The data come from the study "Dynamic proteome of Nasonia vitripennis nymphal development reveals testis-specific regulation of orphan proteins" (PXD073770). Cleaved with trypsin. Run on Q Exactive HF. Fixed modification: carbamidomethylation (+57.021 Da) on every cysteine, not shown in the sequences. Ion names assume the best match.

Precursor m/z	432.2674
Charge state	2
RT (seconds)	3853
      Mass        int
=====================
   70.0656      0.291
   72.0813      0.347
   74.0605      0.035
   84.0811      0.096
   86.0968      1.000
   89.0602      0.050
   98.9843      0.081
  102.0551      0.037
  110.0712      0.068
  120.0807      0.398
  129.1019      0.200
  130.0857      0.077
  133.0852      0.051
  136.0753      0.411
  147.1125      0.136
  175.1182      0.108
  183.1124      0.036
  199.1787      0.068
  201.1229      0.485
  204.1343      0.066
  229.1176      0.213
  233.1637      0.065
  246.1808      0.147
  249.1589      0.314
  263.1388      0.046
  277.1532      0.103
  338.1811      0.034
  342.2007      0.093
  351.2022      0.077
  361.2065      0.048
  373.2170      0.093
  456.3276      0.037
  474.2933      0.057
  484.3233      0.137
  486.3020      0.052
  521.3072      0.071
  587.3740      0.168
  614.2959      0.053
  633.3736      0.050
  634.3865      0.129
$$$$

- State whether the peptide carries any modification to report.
  No reportable modification.

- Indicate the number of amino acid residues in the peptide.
  7 residues long.

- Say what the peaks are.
  * 72.08 = immonium V
* 84.08 = immonium K-NH3
* 86.10 = immonium L/I
* 129.10 = y(1)-H2O
* 130.09 = y(1)-NH3
* 136.08 = immonium Y
* 147.11 = y(1)
* 246.18 = y(2)
* 249.16 = a(2)
* 277.15 = b(2)
* 361.21 = y(3)
* 474.29 = y(4)
* 587.37 = y(5)

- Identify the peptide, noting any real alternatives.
  LYLLDVK
ID confidence: very high, 99%
Likely co-fragmented peptide: VEIGLFGK [z=2] - y(2) 204.13, b(2) 229.12, b(3) 342.20, y(3) 351.20, y(5) 521.31, y(6) 634.39